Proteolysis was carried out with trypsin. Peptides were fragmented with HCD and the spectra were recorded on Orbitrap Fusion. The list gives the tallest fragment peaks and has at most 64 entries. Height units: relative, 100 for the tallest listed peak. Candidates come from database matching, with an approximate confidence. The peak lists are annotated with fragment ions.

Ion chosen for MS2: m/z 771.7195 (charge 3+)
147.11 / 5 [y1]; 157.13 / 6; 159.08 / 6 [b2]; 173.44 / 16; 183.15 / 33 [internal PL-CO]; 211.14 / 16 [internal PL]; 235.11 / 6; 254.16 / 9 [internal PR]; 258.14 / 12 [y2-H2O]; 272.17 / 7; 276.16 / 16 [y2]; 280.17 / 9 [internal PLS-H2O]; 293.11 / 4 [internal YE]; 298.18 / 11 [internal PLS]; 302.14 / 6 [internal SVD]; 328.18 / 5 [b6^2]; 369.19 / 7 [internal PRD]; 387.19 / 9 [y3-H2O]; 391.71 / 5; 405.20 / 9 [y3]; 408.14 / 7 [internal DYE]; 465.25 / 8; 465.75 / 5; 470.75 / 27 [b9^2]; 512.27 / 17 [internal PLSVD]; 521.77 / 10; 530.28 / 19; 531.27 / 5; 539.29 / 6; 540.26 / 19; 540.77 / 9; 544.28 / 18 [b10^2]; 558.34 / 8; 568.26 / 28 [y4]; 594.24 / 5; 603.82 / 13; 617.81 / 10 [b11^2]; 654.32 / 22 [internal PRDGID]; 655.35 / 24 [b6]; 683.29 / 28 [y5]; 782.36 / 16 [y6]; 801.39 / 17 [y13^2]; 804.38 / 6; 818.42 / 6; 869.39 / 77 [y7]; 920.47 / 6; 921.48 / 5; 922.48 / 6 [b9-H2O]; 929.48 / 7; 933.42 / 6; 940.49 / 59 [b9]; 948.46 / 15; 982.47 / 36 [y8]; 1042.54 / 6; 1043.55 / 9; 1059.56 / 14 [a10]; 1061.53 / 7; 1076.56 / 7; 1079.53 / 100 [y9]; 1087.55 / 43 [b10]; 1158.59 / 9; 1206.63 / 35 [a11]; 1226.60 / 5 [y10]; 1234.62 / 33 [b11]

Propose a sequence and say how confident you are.
SAKPRDGIDFFPLSVDYEEK, probability 0.99